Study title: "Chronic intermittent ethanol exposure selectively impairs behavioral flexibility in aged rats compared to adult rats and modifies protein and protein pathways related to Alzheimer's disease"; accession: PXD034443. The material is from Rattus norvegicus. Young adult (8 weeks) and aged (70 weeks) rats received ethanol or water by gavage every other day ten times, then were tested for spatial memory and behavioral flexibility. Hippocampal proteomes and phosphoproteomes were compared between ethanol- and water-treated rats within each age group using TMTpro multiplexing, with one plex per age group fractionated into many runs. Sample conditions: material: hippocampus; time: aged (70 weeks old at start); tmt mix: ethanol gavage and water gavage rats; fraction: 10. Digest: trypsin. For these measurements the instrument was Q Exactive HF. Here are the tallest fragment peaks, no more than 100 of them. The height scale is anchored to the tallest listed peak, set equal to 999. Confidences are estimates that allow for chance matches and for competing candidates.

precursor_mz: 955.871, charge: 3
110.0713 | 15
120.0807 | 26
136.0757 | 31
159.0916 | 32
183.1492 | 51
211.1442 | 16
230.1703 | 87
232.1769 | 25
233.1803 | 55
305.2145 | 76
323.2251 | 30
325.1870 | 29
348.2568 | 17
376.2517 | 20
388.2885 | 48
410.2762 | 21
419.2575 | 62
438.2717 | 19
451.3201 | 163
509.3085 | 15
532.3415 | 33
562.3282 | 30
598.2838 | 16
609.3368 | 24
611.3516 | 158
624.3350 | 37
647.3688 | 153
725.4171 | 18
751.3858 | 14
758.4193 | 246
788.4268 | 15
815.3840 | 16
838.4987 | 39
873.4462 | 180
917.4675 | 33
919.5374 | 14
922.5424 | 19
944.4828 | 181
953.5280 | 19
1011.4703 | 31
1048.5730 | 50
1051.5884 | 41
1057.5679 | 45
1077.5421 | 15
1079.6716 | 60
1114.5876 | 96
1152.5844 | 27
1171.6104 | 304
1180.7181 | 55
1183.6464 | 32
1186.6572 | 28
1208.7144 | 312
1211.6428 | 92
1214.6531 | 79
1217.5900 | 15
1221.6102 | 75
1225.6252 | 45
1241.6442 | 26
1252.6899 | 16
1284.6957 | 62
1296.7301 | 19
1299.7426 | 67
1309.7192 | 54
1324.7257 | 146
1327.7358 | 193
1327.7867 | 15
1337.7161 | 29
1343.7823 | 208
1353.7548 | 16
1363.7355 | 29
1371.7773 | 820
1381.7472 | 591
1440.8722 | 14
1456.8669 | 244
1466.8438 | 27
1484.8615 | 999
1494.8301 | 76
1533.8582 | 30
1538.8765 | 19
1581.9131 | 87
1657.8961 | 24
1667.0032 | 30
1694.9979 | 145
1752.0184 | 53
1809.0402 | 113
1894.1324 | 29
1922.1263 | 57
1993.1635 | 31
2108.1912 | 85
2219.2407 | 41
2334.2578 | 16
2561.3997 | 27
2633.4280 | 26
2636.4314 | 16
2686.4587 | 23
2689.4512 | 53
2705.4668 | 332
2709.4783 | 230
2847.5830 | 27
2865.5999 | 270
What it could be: {"[+304.2071]-NLDK[+304.2071]EYLPIGGLADFC[+57.0215]K[+304.2071]": "almost certain, 99%"}
Formula: C112[13C]21H212N24[15N]6O36S
Calculated monoisotopic mass: 2864.5928 Da
Explained intensity: 72%
Cleavages seen: 16 of 16
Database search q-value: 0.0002
Observed mass: 2864.591 Da
Fragment matches:
451.32	y1
611.35	y2
758.42	y3
873.45	y4
944.48	y5
1057.57	y6
1114.59	y7
1171.61	y8
1284.70	y9
1381.75	y10
1494.83	y11
1657.90	y12
2219.24	y14
2334.26	y15
419.26	b1
532.34	b2
647.37	b3
1079.67	b4
1208.71	b5
1371.78	b6
1484.86	b7
1581.91	b8
1695.00	b9
1752.02	b10
1809.04	b11
1922.13	b12
1993.16	b13
2108.19	b14
1363.74	y10-H2O
1353.75	b6-H2O
1466.84	b7-H2O
1180.72	a5
1343.78	a6
1456.87	a7
1667.00	a9
1894.13	a12
2865.60	p
183.15	internal-LP-CO
211.14	internal-LP
325.19	internal-PIGG
438.27	internal-PIGGL
509.31	internal-PIGGLA
725.42	internal-K[+304.2071]EY
838.50	internal-K[+304.2071]EYL
120.08	imm. F
136.08	imm. Y
305.21	intact tag